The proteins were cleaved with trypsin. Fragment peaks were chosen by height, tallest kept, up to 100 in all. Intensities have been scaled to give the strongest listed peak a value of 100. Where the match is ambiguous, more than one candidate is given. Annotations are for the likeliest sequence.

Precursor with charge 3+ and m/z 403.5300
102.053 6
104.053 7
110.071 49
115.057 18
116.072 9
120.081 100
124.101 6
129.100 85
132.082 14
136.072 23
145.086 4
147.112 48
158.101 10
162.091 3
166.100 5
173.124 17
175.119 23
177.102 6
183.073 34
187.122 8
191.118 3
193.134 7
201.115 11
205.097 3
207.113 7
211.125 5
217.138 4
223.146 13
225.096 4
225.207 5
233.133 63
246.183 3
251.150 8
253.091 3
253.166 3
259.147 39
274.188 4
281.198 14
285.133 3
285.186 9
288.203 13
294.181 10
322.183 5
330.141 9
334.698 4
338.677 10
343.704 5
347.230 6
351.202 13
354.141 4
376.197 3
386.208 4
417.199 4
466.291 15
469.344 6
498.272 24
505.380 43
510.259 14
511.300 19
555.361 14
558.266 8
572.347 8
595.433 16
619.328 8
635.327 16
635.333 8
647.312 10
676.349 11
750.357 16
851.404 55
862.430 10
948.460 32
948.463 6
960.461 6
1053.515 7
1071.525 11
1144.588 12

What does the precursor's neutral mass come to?
1207.568 Da, from (m/z − 1.00728) × 3.

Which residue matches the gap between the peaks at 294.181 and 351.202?
Here the gap is 57.021, a match for glycine (G) with its residue mass of 57.021.

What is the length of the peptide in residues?
Peptide length = 10 residues.

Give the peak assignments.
[(147.112, "y1"), (294.181, "y2"), (351.202, "y3"), (498.272, "y4"), (635.333, "y5"), (750.357, "y6"), (851.404, "y7"), (948.460, "y8"), (417.199, "y7-H2O²⁺"), (510.259, "b5-CH4SO"), (647.312, "b6-CH4SO"), (233.133, "a2"), (354.141, "internal TDH"), (104.053, "M immonium"), (110.071, "H immonium"), (120.081, "F immonium")]

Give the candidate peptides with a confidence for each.
M(ox)LPTDHFGFK
P(correct): 0.95

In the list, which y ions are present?
y1, y2, y3, y4, y5, y6, y7 and y8.

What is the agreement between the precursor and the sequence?
The calculated m/z equals 403.5305; accordingly, the error equals -1.2 ppm.

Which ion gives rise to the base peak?
At m/z 120.081 the ion is F immonium, which denotes the immonium ion of phenylalanine.

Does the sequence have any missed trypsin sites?
The peptide contains none.